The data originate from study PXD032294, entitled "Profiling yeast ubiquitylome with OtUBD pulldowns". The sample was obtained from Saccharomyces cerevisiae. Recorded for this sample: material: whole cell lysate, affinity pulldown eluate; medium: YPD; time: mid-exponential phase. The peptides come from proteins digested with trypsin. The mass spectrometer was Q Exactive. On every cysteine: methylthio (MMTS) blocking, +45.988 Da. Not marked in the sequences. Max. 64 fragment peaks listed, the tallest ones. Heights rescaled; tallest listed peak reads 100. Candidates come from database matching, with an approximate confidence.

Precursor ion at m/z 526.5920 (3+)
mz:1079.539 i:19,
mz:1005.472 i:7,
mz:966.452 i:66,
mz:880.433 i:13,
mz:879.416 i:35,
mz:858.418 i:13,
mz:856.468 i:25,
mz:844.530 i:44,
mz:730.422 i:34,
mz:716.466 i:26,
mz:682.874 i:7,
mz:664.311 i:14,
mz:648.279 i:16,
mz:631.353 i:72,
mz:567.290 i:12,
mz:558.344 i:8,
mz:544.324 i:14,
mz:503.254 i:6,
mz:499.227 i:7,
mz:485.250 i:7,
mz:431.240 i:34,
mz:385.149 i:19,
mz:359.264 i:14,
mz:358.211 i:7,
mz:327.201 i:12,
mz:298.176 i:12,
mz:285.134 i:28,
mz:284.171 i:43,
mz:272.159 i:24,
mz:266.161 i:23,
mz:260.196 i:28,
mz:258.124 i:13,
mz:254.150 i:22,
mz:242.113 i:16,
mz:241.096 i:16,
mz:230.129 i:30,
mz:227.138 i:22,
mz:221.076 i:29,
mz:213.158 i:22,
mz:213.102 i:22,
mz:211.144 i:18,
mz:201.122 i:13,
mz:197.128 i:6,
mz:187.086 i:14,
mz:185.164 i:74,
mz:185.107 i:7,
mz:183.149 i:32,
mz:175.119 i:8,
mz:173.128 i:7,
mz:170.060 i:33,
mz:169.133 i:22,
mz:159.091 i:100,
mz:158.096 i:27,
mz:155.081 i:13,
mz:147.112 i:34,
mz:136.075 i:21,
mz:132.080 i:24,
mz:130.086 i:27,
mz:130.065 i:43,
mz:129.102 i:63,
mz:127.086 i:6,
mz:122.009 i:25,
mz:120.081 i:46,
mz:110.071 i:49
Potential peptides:
- WASGPLSCVSIFHK	high, 99%
Elemental formula: C72H108N18O18S2
Theoretical neutral mass: 1576.7530 Da
Precursor mass error: +0.7 ppm
Explained intensity: 47%
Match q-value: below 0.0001
Organism: Saccharomyces cerevisiae
Assigned peaks:
147.11  y1
284.17  y2
431.24  y3
544.32  y4
631.35  y5
730.42  y6
879.42  y7
966.45  y8
1079.54  y9
258.12  b2
499.23  b5
129.10  y1-H2O
130.09  y1-NH3
266.16  y2-H2O
230.13  a2
242.11  internal SGP
298.18  internal PLS
485.25  internal SIFH
110.07  imm H
120.08  imm F
159.09  imm W